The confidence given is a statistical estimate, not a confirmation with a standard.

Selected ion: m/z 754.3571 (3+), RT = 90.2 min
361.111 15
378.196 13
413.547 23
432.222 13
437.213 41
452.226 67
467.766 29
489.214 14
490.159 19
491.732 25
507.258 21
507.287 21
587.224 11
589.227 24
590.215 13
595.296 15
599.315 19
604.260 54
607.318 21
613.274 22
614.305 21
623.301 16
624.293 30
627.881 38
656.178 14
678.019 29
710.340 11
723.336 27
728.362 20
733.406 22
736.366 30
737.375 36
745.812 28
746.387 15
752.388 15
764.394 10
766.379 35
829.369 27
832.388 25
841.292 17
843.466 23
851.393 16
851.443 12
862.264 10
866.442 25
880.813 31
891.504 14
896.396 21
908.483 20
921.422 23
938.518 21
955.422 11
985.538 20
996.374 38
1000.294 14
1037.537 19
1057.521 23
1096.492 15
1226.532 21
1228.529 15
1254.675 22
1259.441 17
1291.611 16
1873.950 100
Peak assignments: 378.196 = y4, 752.388 = y7 +FVQ, 866.442 = y8 +N, 437.213 = b4, 623.301 = b5 +W, 736.366 = b6 +I, 851.393 = b7 +D, 491.732 = b8²⁺ +M, 1096.492 = b9 +N, 613.274 = b10²⁺ +E, 604.260 = b10-H2O²⁺, 595.296 = a5
Sequence: HDAIWIDMNEVANFVQGSSK
Match probability: 0.50
Other possibilities: HDALWIDMNEVANFVQGSSK 0.50
Mass alone cannot separate the I and L versions.

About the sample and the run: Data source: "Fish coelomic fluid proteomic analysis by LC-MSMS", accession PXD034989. Proteins were cut into peptides with trypsin. What were the spectra measured on? timsTOF Pro.